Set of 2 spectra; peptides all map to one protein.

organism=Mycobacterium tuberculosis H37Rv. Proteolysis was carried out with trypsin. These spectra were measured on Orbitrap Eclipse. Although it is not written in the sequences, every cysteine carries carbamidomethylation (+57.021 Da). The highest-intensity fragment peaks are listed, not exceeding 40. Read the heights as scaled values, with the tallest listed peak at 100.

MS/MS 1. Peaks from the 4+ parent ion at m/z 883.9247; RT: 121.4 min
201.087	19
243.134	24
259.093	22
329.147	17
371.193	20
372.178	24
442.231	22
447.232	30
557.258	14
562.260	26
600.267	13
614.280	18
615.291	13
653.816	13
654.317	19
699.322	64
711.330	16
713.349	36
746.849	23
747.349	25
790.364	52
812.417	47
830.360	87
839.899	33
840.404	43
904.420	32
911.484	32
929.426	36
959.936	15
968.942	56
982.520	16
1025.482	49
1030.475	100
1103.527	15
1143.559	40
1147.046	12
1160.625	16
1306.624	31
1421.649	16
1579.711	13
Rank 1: AAIDAGDVVVAEESGVIEEVSADYITVMHDNGTR
Est. probability: 99%
Labelled peaks: 447.232 [y4] | 562.260 [y5] | 699.322 [y6] | 830.360 [y7] | 929.426 [y8] | 1030.475 [y9] | 1143.559 [y10] | 1306.624 [y11] | 653.816 [y11^2+] | 1421.649 [y12] | 711.330 [y12^2+] | 746.849 [y13^2+] | 1579.711 [y14] | 790.364 [y14^2+] | 839.899 [y15^2+] | 904.420 [y16^2+] | 968.942 [y17^2+] | 1025.482 [y18^2+] | 1103.527 [y20^2+] | 1147.046 [y21^2+] | 371.193 [b4] | 442.231 [b5] | 614.280 [b7] | 713.349 [b8] | 812.417 [b9] | 911.484 [b10] | 982.520 [b11] | 959.936 [y17-H2O^2+] | 201.087 [int(AE)] | 243.134 [int(IE)] | 259.093 [int(EE)] | 372.178 [int(IEE)] | 654.317 [y11^2+ M+1] | 747.349 [y13^2+ M+1] | 840.404 [y15^2+ M+1]

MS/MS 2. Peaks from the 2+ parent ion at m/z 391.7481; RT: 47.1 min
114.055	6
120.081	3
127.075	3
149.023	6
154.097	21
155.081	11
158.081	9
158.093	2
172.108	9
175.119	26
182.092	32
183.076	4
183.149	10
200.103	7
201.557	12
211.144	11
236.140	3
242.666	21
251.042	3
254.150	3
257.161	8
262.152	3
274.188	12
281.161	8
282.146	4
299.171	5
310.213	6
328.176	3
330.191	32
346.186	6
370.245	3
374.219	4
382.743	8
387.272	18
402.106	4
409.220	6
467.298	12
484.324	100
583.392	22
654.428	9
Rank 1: QAVPLVR
Est. probability: 99%
Labelled peaks: 175.119 [y1] | 274.188 [y2] | 387.272 [y3] | 484.324 [y4] | 242.666 [y4^2+] | 583.392 [y5] | 654.428 [y6] | 200.103 [b2] | 299.171 [b3] | 158.093 [y1-NH3] | 257.161 [y2-NH3] | 370.245 [y3-NH3] | 467.298 [y4-NH3] | 182.092 [b2-H2O] | 183.076 [b2-NH3] | 281.161 [b3-H2O] | 282.146 [b3-NH3] | 172.108 [a2] | 382.743 [parent-H2O^2+] | 183.149 [int(PL-CO)] | 211.144 [int(PL)] | 310.213 [int(VPL)]

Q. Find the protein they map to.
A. DNA-directed RNA polymerase subunit beta (rpoB, P9WGY9).

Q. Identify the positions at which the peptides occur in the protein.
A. QAVPLVR (614-620), AAIDAGDVVVAEESGVIEEVSADYITVMHDNGTR (634-667).

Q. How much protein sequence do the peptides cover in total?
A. Residue count: 41 covered of 1178 total (3%).